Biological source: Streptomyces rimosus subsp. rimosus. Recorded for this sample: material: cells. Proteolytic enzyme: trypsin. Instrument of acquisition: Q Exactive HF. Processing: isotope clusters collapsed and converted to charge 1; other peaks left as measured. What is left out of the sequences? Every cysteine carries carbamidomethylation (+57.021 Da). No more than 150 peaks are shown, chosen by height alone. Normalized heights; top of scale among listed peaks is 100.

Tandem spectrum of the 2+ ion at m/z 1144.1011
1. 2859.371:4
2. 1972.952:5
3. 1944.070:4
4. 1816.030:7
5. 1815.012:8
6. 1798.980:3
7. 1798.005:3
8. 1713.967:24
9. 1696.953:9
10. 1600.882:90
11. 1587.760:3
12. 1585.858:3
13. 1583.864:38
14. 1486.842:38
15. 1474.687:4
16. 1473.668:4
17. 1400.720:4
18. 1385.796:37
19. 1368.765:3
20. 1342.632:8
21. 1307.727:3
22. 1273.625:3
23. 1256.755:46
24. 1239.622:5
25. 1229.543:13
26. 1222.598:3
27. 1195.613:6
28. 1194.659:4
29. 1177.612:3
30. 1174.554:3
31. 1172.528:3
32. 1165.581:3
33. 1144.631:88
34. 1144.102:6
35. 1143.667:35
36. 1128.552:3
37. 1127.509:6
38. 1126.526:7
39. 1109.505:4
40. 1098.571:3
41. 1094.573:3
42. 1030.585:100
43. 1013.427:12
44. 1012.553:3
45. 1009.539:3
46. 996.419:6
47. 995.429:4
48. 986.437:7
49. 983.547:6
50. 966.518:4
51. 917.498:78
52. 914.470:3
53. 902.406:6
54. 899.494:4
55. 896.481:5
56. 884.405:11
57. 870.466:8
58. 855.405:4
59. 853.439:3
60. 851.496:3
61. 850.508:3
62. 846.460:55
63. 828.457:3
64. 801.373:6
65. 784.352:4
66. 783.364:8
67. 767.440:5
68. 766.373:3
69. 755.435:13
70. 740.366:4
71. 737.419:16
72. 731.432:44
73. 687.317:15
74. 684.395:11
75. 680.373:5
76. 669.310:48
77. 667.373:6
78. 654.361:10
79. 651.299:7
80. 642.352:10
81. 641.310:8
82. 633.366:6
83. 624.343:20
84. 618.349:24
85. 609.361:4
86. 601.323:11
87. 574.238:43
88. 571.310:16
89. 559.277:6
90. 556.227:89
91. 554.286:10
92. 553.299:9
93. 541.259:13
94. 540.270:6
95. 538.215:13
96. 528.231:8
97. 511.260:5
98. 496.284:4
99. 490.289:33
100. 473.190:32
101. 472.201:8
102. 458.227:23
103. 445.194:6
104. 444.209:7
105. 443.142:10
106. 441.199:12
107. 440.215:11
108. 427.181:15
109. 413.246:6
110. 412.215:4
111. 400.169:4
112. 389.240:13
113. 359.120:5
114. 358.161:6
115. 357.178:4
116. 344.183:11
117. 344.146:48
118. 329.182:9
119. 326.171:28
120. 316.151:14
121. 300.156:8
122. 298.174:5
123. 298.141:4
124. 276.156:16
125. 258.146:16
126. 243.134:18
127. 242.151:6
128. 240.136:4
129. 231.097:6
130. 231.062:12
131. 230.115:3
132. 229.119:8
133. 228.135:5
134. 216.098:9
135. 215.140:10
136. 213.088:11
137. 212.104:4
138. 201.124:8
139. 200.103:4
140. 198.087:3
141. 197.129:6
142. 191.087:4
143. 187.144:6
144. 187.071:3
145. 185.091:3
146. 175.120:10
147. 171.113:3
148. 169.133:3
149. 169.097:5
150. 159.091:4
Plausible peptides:
1. DDIETINTELILADLQTIEK	0.99
Modifications: none
Calculated monoisotopic mass: 2286.1842 Da
Mass error: +1.5 ppm
Cleavages seen: 16 of 19
Protein match: Ribosome-binding ATPase YchF (ychF, A0ABY3YZZ4)
Protein's organism: Streptomyces rimosus
Order taken from the database: E19-K20
Labelled peaks:
1030.59	y9
1600.88	y14
556.23	b5-H2O
917.50	y8
846.46	y7
344.15	b3
669.31	b6-H2O
1256.76	y11
731.43	y6
574.24	b5
1583.86	y14-NH3
1486.84	y13
1385.80	y12
490.29	y4
473.19	b4
326.17	internal IET-H2O
618.35	y5
1713.97	y15
458.23	internal ETIN
243.13	internal IE
276.16	y2
258.15	y2-H2O
687.32	b6
316.15	a3
389.24	y3
231.06	b2
344.18	internal IET
213.09	internal ET-H2O
684.40	y12-H2O++
601.32	y5-NH3
884.41	b8-H2O
215.14	internal TI
1696.95	y15-NH3
216.10	internal NT
329.18	internal TIN
300.16	internal LAD
229.12	internal DI
1815.01	y16
201.12	internal DI-CO
1816.03	y16 isotope
1126.53	b10-H2O
242.15	internal LQ
187.14	internal TI-CO
801.37	b7
445.19	a4
1144.10	precursor++
358.16	internal DIE
902.41	b8
1127.51	b10-NH3
231.10	internal ET
197.13	internal TI-H2O
1239.62	b11-H2O
228.14	internal IN
357.18	internal DLQ
899.49	y8-H2O
1944.07	y17
212.10	internal QT-H2O
187.07	internal AD
1368.77	y12-NH3
1798.01	y16-NH3
828.46	y7-H2O
230.12	internal QT
198.09	internal NT-H2O